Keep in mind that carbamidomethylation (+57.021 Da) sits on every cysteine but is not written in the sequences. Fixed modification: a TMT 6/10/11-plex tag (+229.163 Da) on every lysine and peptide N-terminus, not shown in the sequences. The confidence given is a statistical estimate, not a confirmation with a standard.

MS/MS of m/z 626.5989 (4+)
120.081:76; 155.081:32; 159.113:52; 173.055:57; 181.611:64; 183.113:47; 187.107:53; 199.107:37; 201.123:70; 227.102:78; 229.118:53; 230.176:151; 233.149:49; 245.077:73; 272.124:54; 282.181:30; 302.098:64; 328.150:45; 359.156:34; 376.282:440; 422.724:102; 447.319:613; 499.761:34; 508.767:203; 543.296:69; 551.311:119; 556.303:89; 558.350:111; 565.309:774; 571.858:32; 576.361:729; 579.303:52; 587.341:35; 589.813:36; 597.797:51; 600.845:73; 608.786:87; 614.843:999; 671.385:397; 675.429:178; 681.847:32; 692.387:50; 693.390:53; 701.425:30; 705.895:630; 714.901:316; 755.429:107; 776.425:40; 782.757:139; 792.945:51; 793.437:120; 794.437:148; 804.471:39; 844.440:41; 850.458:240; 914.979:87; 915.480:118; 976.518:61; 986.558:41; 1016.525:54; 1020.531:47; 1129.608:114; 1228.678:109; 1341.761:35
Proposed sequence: DRVEDATLVLSVGDEVEAK, 99%
Molecular formula: C102[13C]8H185N25[15N]2O38 | Error: +3.3 ppm | Matched intensity: 80% | Bond coverage: 14 of 18 | Source protein: Small ribosomal subunit protein bS1 (rpsA, P0AG69) | Protein's organism: Escherichia coli | Neutral mass: 2502.366 Da | Order taken from the database: D1-D5
Peak labels:
int. SV-CO: 159.113
int. GD: 173.055
int. LS-H2O: 183.113
int. SV: 187.107
int. LS: 201.123
int. VE: 229.118
int. ED: 245.077
int. VGD: 272.124
int. GDE: 302.098
int. SVGD: 359.156
y1: 376.282
b5++: 422.724
y2: 447.319
b7-H2O++: 499.761
b7++: 508.767
b8-H2O++: 556.303
y3-H2O: 558.350
b8++: 565.309
y3: 576.361
b9++: 614.843
b10++: 671.385
y4: 675.429
b11-H2O++: 705.895
b11++: 714.901
b12-H2O++: 755.429
b13++: 792.945
y5: 804.471
b5: 844.440
b14++: 850.458
b15++: 914.979
b6: 915.480
y7: 976.518
b7: 1016.525
b17-NH3++: 1020.531
b8: 1129.608
b9: 1228.678
b10: 1341.761

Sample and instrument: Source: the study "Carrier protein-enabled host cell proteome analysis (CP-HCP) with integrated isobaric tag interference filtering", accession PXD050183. The sample was obtained from Escherichia coli. Conditions of this sample: strain: DH5-alpha; material: cell lysate digest; medium: LB broth. Proteins were digested with trypsin. How were the spectra acquired? On Orbitrap Fusion, using HCD.